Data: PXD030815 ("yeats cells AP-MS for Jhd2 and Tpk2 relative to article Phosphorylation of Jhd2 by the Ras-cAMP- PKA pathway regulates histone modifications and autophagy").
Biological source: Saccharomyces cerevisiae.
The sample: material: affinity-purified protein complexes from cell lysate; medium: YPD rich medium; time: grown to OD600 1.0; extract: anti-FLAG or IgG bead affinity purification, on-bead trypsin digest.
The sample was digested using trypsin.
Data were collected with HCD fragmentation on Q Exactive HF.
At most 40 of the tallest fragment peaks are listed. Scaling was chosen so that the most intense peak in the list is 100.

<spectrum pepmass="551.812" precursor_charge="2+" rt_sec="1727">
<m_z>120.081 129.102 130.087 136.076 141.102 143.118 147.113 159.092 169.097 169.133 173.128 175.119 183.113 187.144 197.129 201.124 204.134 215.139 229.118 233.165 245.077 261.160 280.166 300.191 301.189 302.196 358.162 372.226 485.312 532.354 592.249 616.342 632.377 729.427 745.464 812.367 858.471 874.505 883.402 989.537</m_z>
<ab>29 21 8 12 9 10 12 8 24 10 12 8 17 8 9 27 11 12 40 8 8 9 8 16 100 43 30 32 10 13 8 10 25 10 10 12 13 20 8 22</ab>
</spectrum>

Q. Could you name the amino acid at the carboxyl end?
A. Lysine (K).

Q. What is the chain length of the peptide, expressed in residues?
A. 10 residues in total.

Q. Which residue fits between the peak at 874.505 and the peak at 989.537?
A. Gap 115.032: aspartate (D), residue mass 115.027.

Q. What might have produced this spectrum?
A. LDELFIAPGK 0.99

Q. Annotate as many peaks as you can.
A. y1 at 147.113; y2 at 204.134; y3 at 301.189; y4 at 372.226; y5 at 485.312; y6 at 632.377; y7 at 745.464; y8 at 874.505; y9 at 989.537; b2 at 229.118; b3 at 358.162; y1-H2O at 129.102; y1-NH3 at 130.087; a2 at 201.124; int(AP-CO) at 141.102; int(AP) at 169.097; int(LF-CO) at 233.165; int(DE) at 245.077; int(LF) at 261.160; immonium F at 120.081

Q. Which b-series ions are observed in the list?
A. b2 and b3.

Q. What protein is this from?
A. rRNA 2'-O-methyltransferase fibrillarin (NOP1, P15646), residues 159 to 168.